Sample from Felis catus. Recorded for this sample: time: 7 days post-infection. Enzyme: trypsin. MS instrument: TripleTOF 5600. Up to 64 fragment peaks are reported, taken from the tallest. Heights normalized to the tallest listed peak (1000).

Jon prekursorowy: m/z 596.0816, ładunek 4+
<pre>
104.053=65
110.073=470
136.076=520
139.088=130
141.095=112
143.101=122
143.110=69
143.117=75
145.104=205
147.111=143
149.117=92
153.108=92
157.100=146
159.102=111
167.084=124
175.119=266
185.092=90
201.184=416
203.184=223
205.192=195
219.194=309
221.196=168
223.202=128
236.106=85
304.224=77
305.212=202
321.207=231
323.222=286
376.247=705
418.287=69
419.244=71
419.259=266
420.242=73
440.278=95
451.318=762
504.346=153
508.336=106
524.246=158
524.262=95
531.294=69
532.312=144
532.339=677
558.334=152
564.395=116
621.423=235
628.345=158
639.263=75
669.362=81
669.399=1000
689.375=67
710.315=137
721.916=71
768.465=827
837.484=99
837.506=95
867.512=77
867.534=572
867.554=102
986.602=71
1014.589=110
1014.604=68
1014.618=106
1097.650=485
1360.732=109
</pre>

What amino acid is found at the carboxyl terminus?
Lysine, i.e. K.

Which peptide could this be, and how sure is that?
  (itraq8)-NLHVVFTMNPSSEGLK(itraq8) - confident, 99%

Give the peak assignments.
mz,ion
104.05,M immonium
110.07,H immonium
185.09,internal PS
305.21,tag ion
419.26,b1
451.32,y1
504.35,a2
532.34,b2
558.33,b7 2+
564.40,y2
621.42,y3
669.40,b3
768.47,b4
837.51,y5
867.53,b5
986.60,a6
1014.60,b6
1097.65,b7-H2O
1360.73,b9

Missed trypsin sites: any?
The peptide contains none.

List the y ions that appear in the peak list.
y1, y2, y3 and y5.

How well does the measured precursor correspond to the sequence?
The error is -2.6 ppm relative to the theoretical m/z of 596.0831.

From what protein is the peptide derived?
AAA+ ATPase domain-containing protein (DYNC1H1, A0ABI7XU61), residues 3061 to 3076.